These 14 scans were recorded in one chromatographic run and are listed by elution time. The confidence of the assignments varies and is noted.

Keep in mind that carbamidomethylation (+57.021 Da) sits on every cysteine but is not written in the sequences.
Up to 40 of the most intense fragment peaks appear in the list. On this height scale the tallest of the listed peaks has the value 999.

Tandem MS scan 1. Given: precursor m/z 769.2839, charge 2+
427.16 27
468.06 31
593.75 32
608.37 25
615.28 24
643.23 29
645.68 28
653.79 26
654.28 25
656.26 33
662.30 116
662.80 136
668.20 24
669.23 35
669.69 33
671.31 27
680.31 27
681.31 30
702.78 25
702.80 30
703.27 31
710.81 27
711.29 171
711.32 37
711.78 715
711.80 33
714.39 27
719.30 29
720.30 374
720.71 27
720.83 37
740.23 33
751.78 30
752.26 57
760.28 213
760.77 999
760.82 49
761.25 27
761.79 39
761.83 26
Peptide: QGDEES(+79.97)ENS(+79.97)VKR 60%
Interpreted peaks:
- p-NH3++, 760.77
- p-H3PO4++, 720.30
- p-H2O++, 760.28
- y11-H3PO4++, 656.26
- y6-H3PO4+, 714.39

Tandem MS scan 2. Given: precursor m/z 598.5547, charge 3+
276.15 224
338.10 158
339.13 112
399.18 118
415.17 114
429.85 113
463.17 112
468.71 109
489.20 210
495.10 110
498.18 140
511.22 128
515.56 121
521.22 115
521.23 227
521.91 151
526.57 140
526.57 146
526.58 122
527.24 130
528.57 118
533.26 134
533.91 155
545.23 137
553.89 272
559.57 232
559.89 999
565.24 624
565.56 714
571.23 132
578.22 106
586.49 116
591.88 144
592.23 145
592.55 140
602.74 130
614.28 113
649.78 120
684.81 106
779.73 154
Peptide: ETS(+79.97)VSKEDT(+79.97)DHEEK 15% or ETSVS(+79.97)KEDT(+79.97)DHEEK 15% or ETS(+79.97)VS(+79.97)KEDTDHEEK 10% or ET(+79.97)SVSKEDT(+79.97)DHEEK 10%
Interpreted peaks, assuming the first:
- y2+, 276.15
- p-H2O+++, 592.55
- b4-H3PO4+, 399.18

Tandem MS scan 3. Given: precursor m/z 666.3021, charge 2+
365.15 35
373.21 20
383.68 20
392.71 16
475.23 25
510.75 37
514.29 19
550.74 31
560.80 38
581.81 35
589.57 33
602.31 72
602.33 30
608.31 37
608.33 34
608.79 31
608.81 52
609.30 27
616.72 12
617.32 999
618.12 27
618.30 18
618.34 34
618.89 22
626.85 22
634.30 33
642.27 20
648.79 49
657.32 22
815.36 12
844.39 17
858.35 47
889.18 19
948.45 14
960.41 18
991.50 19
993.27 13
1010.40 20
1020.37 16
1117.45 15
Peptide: LTASTESGRS(+79.97)SR 50% or LTASTESGRSS(+79.97)R 35% or LTASTES(+79.97)GRSSR 10%
Protein's organism: Homo sapiens
Interpreted peaks, assuming the first:
- p-H3PO4++, 617.32
- y7+, 858.35
- y6++, 365.15
- b4+, 373.21
- y5+, 642.27
- y10+, 1117.45
- y9-H3PO4+, 948.45

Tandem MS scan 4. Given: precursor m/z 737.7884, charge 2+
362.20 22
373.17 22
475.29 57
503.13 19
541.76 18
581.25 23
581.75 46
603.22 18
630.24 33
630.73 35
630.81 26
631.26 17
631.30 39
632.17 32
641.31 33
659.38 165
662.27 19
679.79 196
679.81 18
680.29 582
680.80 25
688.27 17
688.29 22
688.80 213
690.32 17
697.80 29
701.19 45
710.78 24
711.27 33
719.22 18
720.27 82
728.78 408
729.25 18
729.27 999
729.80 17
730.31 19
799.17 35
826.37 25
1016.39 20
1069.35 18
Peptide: QSHS(+79.97)ES(+79.97)PSLQSK 85%
Monoisotopic mass: 1473.5538 Da
Protein's organism: Homo sapiens
Interpreted peaks:
- p-NH3++, 729.27
- p-H2O++, 728.78
- p-H3PO4++, 688.80
- y6+, 659.38
- y4+, 475.29
- y10++ 13C, 630.73
- b6-NH3+, 799.17
- y10++, 630.24
- b5-NH3+, 632.17
- y7+, 826.37
- y10-H3PO4++, 581.25
- y3+, 362.20
- b4-NH3+, 503.13

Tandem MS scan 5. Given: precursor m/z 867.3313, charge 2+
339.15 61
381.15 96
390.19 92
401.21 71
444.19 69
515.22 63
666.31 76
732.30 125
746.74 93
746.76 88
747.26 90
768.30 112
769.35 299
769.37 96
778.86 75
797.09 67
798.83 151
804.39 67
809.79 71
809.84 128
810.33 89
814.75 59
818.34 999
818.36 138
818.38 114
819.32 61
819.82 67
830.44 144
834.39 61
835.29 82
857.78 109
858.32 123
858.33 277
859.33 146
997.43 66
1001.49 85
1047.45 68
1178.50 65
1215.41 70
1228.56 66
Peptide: HSNS(+79.97)SSGS(+79.97)LTNTPER 15% or HSNSS(+79.97)SGS(+79.97)LTNTPER 15% or HSNSSS(+79.97)GS(+79.97)LTNTPER 10% or HS(+79.97)NSSSGS(+79.97)LTNTPER 10%
Interpreted peaks, assuming the first:
- p-H3PO4++, 818.34
- y7+, 830.44
- p-H2O++, 858.32
- y13-NH3++ 13C, 747.26
- y13-NH3++, 746.76
- y3+, 401.21
- y8+, 997.43
- b3+, 339.15

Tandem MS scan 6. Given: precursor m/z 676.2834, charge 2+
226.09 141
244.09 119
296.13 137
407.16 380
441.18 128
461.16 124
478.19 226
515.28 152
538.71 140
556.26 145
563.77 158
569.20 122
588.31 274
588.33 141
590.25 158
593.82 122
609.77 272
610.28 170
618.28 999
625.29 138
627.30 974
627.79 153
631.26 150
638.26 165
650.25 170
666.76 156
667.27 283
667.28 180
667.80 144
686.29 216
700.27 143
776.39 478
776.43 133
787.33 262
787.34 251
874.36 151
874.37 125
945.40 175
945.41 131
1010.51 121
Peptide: QDYASTSAS(+79.97)VSR 40% or QDYASTSASVS(+79.97)R 35% or QDYASTS(+79.97)ASVSR 10%
Protein's organism: Homo sapiens
Interpreted peaks, assuming the first:
- p-H3PO4++, 627.30
- y8-H3PO4+, 776.39
- b3+, 407.16
- p-H2O++, 667.27
- y6-H3PO4+, 588.31
- y7+, 787.34
- b4+, 478.19
- y6+, 686.29
- y9+, 945.40
- y8+, 874.37
- b4-NH3+, 461.16
- y10-H3PO4+, 1010.51
- b2+, 244.09

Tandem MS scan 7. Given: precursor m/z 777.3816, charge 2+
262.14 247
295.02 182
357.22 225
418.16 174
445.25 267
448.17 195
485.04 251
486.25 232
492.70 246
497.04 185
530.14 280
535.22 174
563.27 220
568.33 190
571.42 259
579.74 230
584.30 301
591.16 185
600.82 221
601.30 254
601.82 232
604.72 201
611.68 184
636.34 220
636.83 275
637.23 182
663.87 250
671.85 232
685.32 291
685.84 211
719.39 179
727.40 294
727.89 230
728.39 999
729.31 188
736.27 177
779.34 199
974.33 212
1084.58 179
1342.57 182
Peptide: LAAS(+79.97)ASTQQLQEVK 40% or LAASAS(+79.97)TQQLQEVK 40% or LAASAST(+79.97)QQLQEVK 10%
Protein's organism: Homo sapiens
Interpreted peaks, assuming the first:
- p-H3PO4++, 728.39
- b7-H3PO4+, 584.30
- y6-NH3+, 727.40
- y12++, 685.32
- y4-NH3+, 486.25
- y13-H3PO4++, 671.85
- y3-H2O+, 357.22
- y11-H3PO4++, 600.82
- y12-H3PO4++, 636.34

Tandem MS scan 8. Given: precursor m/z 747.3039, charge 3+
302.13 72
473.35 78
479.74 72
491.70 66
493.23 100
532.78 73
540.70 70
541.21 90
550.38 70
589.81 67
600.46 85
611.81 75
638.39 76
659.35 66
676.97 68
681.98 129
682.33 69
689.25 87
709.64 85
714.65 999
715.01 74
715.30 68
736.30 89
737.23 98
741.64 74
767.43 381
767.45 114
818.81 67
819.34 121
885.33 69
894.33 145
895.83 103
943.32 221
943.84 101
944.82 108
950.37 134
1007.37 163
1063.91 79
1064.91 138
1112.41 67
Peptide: LLKPGEEPS(+79.97)EYT(+79.97)DEEDTK 65% or LLKPGEEPS(+79.97)EYTDEEDT(+79.97)K 10% or LLKPGEEPS(+79.97)EY(+79.97)TDEEDTK 5%
Protein's organism: Homo sapiens
Interpreted peaks, assuming the first:
- p-H3PO4+++, 714.65
- b7+, 767.43
- y15++, 943.32
- y16++, 1007.37
- y15-H3PO4++, 894.33
- y7-H3PO4+, 819.34
- y11++, 737.23
- y8++ 13C, 541.21
- y6+, 736.30
- y17++, 1063.91
- b6+, 638.39
- p-NH3+++, 741.64
- y8++, 540.70
- y8-H3PO4++, 491.70

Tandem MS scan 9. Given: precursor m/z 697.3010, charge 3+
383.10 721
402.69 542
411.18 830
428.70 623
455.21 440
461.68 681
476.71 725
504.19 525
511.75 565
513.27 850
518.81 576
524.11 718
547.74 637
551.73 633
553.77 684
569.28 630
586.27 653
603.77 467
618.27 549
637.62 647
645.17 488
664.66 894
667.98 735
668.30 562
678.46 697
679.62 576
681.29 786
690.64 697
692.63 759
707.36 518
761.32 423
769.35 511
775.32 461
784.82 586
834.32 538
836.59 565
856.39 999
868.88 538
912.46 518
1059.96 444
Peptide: STPSHGS(+79.97)VSSLNSTGSLS(+79.97)PK 25% or S(+79.97)TPSHGSVSSLNSTGSLS(+79.97)PK 15% or STPSHGSVS(+79.97)SLNSTGSLS(+79.97)PK 15% or STPSHGSVSS(+79.97)LNSTGSLS(+79.97)PK 10%
Interpreted peaks, assuming the first:
- y8+, 856.39
- y9-H2O++, 476.71
- b11-H2O++, 551.73
- y8++, 428.70
- b11-H3PO4++, 511.75
- y6+, 668.30
- b10++, 504.19
- y7+, 769.35
- b16-NH3++, 775.32
- b10-H3PO4++, 455.21

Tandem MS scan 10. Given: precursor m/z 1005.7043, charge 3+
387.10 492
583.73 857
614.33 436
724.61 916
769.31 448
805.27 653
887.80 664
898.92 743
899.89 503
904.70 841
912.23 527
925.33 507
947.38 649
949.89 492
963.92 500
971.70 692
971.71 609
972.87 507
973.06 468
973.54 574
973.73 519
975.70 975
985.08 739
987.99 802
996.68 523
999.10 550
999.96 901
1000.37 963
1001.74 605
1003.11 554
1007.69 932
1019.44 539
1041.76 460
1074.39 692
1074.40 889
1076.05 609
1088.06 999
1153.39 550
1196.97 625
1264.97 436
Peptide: no confident match

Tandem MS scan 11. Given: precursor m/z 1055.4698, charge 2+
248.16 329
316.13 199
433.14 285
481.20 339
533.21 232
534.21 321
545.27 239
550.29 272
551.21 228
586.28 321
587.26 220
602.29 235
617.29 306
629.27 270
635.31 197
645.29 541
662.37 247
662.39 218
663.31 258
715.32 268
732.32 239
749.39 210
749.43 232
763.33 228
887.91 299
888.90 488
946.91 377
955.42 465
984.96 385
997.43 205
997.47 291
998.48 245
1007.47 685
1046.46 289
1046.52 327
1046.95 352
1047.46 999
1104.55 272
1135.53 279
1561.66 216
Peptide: TTMESISNTS(+79.97)TQSLTAETK 35% or TTMESISNTST(+79.97)QSLTAETK 15% or TTMESISNT(+79.97)STQSLTAETK 10% or TTMESIS(+79.97)NTSTQSLTAETK 10%
Interpreted peaks, assuming the first:
- b6-H2O+, 645.29
- y16++, 888.90
- p-NH3++, 1046.95
- y2+, 248.16
- p-H2O++, 1046.46
- y13-H2O++, 715.32
- b6+, 663.31
- y6+, 662.37
- b7-H2O+, 732.32
- b14+, 1561.66
- y7+, 749.39
- b3-H2O+, 316.13
- a6+, 635.31

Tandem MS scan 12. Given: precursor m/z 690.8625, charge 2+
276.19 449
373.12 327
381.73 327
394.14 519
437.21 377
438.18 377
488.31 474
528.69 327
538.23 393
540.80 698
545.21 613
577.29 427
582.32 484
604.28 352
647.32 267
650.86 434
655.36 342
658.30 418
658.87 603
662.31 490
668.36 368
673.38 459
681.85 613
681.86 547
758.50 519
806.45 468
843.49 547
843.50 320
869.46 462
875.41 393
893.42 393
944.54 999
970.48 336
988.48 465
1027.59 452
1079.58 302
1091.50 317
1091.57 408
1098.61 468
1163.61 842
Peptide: AFAM(+15.99)TNQILVEK 90%
Monoisotopic mass: 1379.7119 Da
Protein's organism: Homo sapiens
Interpreted peaks:
- y8+, 944.54
- p-CH4SO++, 658.87
- p-H2O++, 681.86
- y7+, 843.49
- y4+, 488.31
- y10-CH4SO+, 1098.61
- b9-H2O+, 988.48
- y9+, 1091.57
- b5+, 538.23
- b8-H2O+, 875.41
- b8+, 893.42

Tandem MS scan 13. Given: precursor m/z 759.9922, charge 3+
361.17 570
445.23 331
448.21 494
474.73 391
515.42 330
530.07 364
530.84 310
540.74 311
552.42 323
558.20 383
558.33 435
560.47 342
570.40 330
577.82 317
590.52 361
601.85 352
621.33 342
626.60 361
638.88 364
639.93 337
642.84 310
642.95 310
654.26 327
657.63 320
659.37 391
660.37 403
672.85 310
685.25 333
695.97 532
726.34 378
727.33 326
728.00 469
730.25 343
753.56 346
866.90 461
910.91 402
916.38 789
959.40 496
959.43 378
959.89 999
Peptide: SSSVSPSSWKS(+79.97)PPAS(+79.97)PESWK 30% or SSSVSPSSWKS(+79.97)PPASPES(+79.97)WK 10% or SSSVSPSSWKSPPAS(+79.97)PES(+79.97)WK 5%
Interpreted peaks, assuming the first:
- b4+, 361.17
- y16++, 959.40
- b5+, 448.21
- y15-H3PO4++, 866.90
- p-H3PO4+++, 727.33

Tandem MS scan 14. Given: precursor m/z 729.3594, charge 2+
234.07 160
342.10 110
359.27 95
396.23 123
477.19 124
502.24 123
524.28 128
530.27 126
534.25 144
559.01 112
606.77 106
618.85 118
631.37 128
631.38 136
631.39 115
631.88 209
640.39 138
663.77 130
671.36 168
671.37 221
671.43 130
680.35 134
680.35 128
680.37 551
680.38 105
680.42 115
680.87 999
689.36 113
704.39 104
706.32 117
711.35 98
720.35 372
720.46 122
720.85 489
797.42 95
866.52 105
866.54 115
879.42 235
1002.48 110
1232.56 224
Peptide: KPST(+79.97)PLS(+79.97)EVIVK 50% or KPS(+79.97)TPLS(+79.97)EVIVK 35%
Protein's organism: Homo sapiens
Interpreted peaks, assuming the first:
- p-H3PO4++, 680.37
- p-NH3++, 720.85
- p-H2O++, 720.35
- y10+, 1232.56
- y9-H3PO4++, 524.28
- b4-H3PO4+, 396.23
- y8-H3PO4+, 866.54
- b10++, 606.77
- y3+, 359.27

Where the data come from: Taxonomy: Homo sapiens. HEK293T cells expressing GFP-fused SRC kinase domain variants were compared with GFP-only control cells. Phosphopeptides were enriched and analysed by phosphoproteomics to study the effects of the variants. Lysate digested with EasyPep Mini kit; phosphopeptides enriched with High-Select TiO2 kit; LC-MS/MS. The sample: strain: HEK293T; material: cell lysate; extract: TiO2 phosphopeptide enrichment. The digestion used trypsin.